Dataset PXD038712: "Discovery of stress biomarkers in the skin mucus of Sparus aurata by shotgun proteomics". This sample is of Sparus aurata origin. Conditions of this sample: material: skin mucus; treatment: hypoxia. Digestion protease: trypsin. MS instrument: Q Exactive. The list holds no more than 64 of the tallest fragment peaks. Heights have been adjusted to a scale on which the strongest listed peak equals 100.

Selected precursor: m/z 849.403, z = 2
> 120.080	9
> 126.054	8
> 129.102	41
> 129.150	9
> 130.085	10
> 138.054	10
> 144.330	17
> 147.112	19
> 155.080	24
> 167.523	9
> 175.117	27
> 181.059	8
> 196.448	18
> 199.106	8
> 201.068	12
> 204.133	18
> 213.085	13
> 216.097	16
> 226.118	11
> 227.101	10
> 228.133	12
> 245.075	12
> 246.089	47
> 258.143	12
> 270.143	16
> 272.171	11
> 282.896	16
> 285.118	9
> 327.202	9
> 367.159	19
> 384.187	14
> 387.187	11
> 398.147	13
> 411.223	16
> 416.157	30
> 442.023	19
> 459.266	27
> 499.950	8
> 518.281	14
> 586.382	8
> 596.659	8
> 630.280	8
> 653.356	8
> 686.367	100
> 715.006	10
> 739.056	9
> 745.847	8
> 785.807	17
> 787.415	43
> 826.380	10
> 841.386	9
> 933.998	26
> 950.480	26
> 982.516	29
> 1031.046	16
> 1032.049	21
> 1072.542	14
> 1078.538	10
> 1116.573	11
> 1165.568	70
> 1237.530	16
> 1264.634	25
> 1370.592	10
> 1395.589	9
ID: M[+15.9949]NATVSQYTPALEEK (confident, 99%)
Bonds covered: 8 of 14
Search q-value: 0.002
Source protein: Nuclear pore complex protein Nup214 (nup214, A0A671VCC1)
Protein's organism: Sparus aurata
Neutral mass: 1696.791 Da
Residues the ladder does not order: M1-T4, P10-A11, L12-E14
Annotated peaks:
- 129.102: y1-H2O
- 130.085: y1-NH3
- 147.112: y1
- 258.143: y2-H2O
- 270.143: TPA internal
- 387.187: y3-H2O
- 411.223: PALE internal
- 416.157: b4-H2O
- 518.281: y4
- 686.367: y6
- 787.415: y7
- 950.480: y8
- 1078.538: y9
- 1165.568: y10
- 1264.634: y11